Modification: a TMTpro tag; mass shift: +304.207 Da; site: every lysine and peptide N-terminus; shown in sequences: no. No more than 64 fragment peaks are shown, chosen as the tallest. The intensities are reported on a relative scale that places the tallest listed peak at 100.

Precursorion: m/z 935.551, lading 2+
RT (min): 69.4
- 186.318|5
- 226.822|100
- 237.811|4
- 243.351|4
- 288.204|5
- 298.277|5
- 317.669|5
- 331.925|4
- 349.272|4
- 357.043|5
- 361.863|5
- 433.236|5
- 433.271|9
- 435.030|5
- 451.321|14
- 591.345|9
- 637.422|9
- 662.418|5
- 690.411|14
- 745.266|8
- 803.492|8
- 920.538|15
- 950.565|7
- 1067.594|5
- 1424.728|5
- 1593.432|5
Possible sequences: {"QTGVIFPADSVK": "99%"}
Explained intensity: 33%; Backbone bonds with an ion: 7 of 11; Observed mass: 1869.087 Da
Fragment assignments: 433.27: b1, 451.32: y1, 591.35: b3, 637.42: y3, 662.42: a4, 690.41: b4, 803.49: b5, 920.54: y6, 950.57: b6

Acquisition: The digesting enzyme was trypsin. MS/MS acquired on Orbitrap Fusion Lumos.